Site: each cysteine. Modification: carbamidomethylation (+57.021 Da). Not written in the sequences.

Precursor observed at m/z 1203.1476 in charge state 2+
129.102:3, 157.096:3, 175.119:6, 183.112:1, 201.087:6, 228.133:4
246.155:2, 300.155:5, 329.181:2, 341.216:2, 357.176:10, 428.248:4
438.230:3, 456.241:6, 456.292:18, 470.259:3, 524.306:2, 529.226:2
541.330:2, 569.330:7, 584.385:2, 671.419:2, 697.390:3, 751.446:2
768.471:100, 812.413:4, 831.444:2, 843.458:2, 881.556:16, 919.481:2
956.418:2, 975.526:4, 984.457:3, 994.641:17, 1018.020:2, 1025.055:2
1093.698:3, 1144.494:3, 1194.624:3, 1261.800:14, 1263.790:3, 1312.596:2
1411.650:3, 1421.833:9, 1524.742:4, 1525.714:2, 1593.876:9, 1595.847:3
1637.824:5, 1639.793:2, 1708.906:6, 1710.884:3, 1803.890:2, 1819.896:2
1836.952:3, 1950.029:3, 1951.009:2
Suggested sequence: GVAEVLQDGDCPAVLIPSKPLAR [0.99]
Modified residues: only the fixed ones; Chemical formula: C105H177N29O33S; Precursor mass error: +0.9 ppm; Cleavages seen: 18 of 22; Protein's organism: Homo sapiens; Observed mass: 2404.281 Da
Peak assignments:
| m/z | ion |
|---|---|
| 175.119 | y1 |
| 246.155 | y2 |
| 456.292 | y4 |
| 584.385 | y5 |
| 671.419 | y6 |
| 768.471 | y7 |
| 881.556 | y8 |
| 994.641 | y9 |
| 1093.698 | y10 |
| 1261.800 | y12 |
| 1421.833 | y13 |
| 1593.876 | y15 |
| 1708.906 | y16 |
| 1836.952 | y17 |
| 975.526 | y18++ |
| 1025.055 | y19++ |
| 157.096 | b2 |
| 228.133 | b3 |
| 357.176 | b4 |
| 456.241 | b5 |
| 569.330 | b6 |
| 697.390 | b7 |
| 812.413 | b8 |
| 984.457 | b10 |
| 1144.494 | b11 |
| 1312.596 | b13 |
| 1411.650 | b14 |
| 1524.742 | b15 |
| 1637.824 | b16 |
| 751.446 | y7-NH3 |
| 438.230 | b5-H2O |
| 1803.890 | b18-H2O |
| 129.102 | a2 |
| 329.181 | a4 |
| 428.248 | a5 |
| 541.330 | a6 |
| 1194.624 | precursor-NH3++ |
| 201.087 | internal-AE |
| 300.155 | internal-VAE |
| 341.216 | internal-VLQ |
| 470.259 | internal-EVLQ |

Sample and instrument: Origin (species): Homo sapiens. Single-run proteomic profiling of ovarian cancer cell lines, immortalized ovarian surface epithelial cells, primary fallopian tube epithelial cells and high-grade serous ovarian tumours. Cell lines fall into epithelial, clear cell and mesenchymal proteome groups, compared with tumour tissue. Sample conditions: material: cell line; strain: OVCA433. Cleaved with trypsin. The spectra were recorded with HCD fragmentation.